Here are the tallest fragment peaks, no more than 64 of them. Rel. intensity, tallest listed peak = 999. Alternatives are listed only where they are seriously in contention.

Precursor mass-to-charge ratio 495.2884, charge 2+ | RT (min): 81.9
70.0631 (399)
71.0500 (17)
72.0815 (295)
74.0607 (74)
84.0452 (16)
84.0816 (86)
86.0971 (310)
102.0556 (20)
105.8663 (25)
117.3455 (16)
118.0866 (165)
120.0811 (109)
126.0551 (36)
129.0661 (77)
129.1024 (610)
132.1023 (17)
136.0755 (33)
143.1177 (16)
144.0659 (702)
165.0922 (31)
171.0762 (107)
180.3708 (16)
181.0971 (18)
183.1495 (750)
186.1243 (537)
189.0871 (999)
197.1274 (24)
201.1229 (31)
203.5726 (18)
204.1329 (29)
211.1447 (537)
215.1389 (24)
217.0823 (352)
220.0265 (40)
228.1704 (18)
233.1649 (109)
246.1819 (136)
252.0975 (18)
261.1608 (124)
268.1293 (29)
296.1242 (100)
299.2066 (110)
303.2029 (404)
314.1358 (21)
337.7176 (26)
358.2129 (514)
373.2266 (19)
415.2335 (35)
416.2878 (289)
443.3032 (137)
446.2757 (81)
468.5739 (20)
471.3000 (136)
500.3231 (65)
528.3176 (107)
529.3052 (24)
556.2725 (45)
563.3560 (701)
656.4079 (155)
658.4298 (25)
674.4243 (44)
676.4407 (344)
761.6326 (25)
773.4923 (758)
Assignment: DTPLFIGKV
Certainty: 99%
Not ruled out: none in contention
Modifications: none | Molecular formula: C47H76N10O13 | Precursor mass error: +2.9 ppm | Bonds covered: 7 of 8 | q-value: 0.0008 | From protein: Structural maintenance of chromosomes flexible hinge domain-containing protein 1 (SMCHD1, A6NHR9) | Position in protein: 1550-1558 | Precursor neutral mass: 988.562 Da | Order taken from the database: D1-T2
Matched peaks:
70.0631 (399) = ?
71.0500 (17) = ?
72.0815 (295) = immonium V
74.0607 (74) = immonium T
84.0452 (16) = ?
84.0816 (86) = immonium K-17
86.0971 (310) = immonium L/I
102.0556 (20) = ?
105.8663 (25) = ?
117.3455 (16) = ?
118.0866 (165) = y1
120.0811 (109) = immonium F
126.0551 (36) = ?
129.0661 (77) = ?
129.1024 (610) = ?
132.1023 (17) = ?
136.0755 (33) = ?
143.1177 (16) = ?
144.0659 (702) = ?
165.0922 (31) = ?
171.0762 (107) = ?
180.3708 (16) = ?
181.0971 (18) = ?
183.1495 (750) = int PL-28
186.1243 (537) = int GK
189.0871 (999) = a2
197.1274 (24) = ?
201.1229 (31) = ?
203.5726 (18) = ?
204.1329 (29) = ?
211.1447 (537) = int PL
215.1389 (24) = ?
217.0823 (352) = b2
220.0265 (40) = ?
228.1704 (18) = y2-18
233.1649 (109) = int LF-28
246.1819 (136) = y2
252.0975 (18) = ?
261.1608 (124) = int LF
268.1293 (29) = ?
296.1242 (100) = b3-18
299.2066 (110) = int IGK
303.2029 (404) = y3
314.1358 (21) = b3
337.7176 (26) = ?
358.2129 (514) = int PLF
373.2266 (19) = ?
415.2335 (35) = ?
416.2878 (289) = y4
443.3032 (137) = ?
446.2757 (81) = int FIGK
468.5739 (20) = ?
471.3000 (136) = int PLFI
500.3231 (65) = ?
528.3176 (107) = int PLFIG
529.3052 (24) = ?
556.2725 (45) = b5-18
563.3560 (701) = y5
656.4079 (155) = ?
658.4298 (25) = ?
674.4243 (44) = ?
676.4407 (344) = y6
761.6326 (25) = ?
773.4923 (758) = y7

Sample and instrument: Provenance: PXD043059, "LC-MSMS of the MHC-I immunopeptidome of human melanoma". In terms of species, the sample is from Homo sapiens. Recorded for this sample: extract: MHC class I immunoprecipitated peptides. Undigested sample; no protease applied. The experiment used orbitrap as its mass spectrometer.